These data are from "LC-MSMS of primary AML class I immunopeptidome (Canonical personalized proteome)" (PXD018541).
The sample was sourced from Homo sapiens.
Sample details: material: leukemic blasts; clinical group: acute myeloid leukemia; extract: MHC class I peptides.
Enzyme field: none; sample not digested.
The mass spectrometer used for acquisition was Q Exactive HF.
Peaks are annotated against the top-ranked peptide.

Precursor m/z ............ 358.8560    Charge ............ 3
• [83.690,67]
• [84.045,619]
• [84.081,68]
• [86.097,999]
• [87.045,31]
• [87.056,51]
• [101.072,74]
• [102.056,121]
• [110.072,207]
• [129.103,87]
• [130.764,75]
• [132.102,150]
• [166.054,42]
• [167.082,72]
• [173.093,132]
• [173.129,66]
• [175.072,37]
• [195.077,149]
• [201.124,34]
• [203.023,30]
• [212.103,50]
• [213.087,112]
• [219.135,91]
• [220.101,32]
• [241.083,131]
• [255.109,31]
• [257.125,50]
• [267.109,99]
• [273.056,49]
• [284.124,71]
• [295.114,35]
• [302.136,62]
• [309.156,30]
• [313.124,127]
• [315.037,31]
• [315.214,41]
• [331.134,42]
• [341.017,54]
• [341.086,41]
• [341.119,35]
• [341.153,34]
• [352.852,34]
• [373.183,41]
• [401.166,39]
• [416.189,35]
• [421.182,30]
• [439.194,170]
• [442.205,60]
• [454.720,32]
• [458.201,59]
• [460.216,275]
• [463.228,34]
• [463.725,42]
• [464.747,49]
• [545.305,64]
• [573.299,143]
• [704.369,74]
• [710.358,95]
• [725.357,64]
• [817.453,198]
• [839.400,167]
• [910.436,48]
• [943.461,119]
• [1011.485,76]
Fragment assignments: y1 +L = 132.102; y2 +S = 219.135; y7 = 817.453; b8 = 943.461; y2-H2O = 201.124; y8-H2O++ = 464.747; b2-NH3 = 241.083; b6-NH3 = 725.357; b7-NH3 = 839.400; b8-H2O++ = 463.228; b8-NH3++ = 463.725; a1 = 101.072; parent-H2O+++ = 352.852; immonium E-H2O = 84.045; immonium K-NH3 = 84.081; immonium L/I = 86.097; immonium N = 87.056; immonium E = 102.056
Top candidate: QEAERKNSL, probability 90%
Chemical formula: C43H75N15O17
Precursor mass error: -0.3 ppm
Matched intensity: 48%
Bond coverage: 3 of 8
From protein: Nuclear mitotic apparatus protein 1 (NUMA1, Q14980)
Protein positions: 1218-1226
Order not fixed by the main ion series: Q1-E2, A3-N7